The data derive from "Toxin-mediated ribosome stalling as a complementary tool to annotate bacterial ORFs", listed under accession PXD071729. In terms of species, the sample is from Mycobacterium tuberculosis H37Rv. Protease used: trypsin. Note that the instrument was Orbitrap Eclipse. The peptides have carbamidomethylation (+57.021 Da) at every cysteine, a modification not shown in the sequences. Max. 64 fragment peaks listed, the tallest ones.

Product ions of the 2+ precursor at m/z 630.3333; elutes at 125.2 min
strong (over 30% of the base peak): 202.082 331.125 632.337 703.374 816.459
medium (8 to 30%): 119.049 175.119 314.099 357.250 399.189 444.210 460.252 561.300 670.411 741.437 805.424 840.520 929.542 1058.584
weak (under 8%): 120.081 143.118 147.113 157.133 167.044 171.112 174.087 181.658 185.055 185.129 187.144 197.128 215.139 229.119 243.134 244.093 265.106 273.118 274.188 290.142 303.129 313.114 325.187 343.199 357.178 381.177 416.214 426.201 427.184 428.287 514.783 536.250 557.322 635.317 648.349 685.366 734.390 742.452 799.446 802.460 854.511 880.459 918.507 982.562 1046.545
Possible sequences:
#1 SNEILAATGIDR, 0.99
Modified residues: none
Molecular formula: C52H90N16O20
Calculated monoisotopic mass: 1258.6517 Da
Error: +0.3 ppm
Cleavages seen: 8 of 11
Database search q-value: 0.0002
Source protein: Small ribosomal subunit protein uS13 (rpsM, P9WH61)
Location: 30-41
Residues whose order the peaks leave open: S1-N2, G9-D11
Peak assignments: [(143.118, "internal-GI-CO"), (157.133, "internal-LA-CO"), (171.112, "internal-GI"), (174.087, "a2"), (175.119, "y1"), (185.055, "b2-NH3"), (185.129, "internal-LA"), (202.082, "b2"), (215.139, "internal-EI-CO"), (229.119, "internal-ID"), (243.134, "internal-EI"), (244.093, "internal-NE"), (273.118, "y2-NH3"), (303.129, "a3"), (313.114, "b3-H2O"), (314.099, "b3-NH3"), (331.125, "b3"), (343.199, "internal-ATGI"), (357.178, "internal-NEI"), (416.214, "a4"), (426.201, "b4-H2O"), (427.184, "b4-NH3"), (444.210, "b4"), (460.252, "y4"), (561.300, "y5"), (632.337, "y6"), (685.366, "y7-H2O"), (703.374, "y7"), (816.459, "y8"), (929.542, "y9"), (1058.584, "y10")]